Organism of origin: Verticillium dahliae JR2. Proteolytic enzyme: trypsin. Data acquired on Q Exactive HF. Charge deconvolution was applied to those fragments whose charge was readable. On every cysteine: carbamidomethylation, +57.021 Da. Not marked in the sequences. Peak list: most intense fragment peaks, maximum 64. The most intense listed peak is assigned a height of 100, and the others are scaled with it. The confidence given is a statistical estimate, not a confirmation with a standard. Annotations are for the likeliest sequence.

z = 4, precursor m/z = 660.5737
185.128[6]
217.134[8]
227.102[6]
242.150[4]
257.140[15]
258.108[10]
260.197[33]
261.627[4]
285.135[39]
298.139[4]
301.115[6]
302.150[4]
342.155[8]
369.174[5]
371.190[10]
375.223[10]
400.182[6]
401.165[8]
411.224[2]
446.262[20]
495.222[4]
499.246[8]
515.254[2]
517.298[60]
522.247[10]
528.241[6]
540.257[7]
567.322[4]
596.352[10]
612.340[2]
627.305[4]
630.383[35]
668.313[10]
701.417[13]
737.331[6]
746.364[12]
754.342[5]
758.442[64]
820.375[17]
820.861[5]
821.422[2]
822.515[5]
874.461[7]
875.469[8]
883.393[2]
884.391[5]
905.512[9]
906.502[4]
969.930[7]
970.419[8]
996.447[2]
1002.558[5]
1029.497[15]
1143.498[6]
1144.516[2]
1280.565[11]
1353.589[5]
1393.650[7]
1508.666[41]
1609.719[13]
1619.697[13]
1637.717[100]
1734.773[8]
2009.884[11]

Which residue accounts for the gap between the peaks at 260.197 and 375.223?
Subtraction gives 115.026, which matches the residue mass of aspartate (D) (115.027).

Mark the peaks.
[(260.197, "y2 +LK"), (375.223, "y3 +D"), (446.262, "y4 +A"), (517.298, "y5 +A"), (630.383, "y6 +L"), (701.417, "y7 +A"), (758.442, "y8 +G"), (905.512, "y9 +F"), (1002.558, "y10 +P"), (285.135, "b2 +HF"), (342.155, "b3 +G"), (540.257, "b5 +PT"), (668.313, "b6 +Q"), (884.391, "b8 +SE"), (1143.498, "b11 +STA"), (1280.565, "b12 +H"), (1393.650, "b13 +L"), (1508.666, "b14 +D"), (1637.717, "b15 +E"), (1734.773, "b16 +P"), (969.930, "b18(2+) +FG"), (2009.884, "b19 +A"), (522.247, "b5-18"), (261.627, "b5-18(2+)"), (737.331, "b7-18"), (369.174, "b7-18(2+)"), (1619.697, "b15-18"), (996.447, "b19-18(2+)"), (257.140, "a2"), (1609.719, "a15"), (185.128, "internal AL"), (227.102, "internal EP"), (242.150, "internal GAL"), (258.108, "internal AAD"), (302.150, "internal FGP"), (371.190, "internal LAAD"), (495.222, "internal HLDE")]

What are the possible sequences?
HFGPTQSESTAHLDEPFGALAADLK - confident

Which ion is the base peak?
m/z 1637.717 represents b15, namely the first 15 residues (HFGPTQSESTAHLDE), charge 1+.

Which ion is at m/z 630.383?
It is y6 at m/z 630.383: the last 6 residues (LAADLK), charge 1+.

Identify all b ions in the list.
b2, b3, b5, b6, b8, b11, b12, b13, b14, b15, b16, b18 and b19.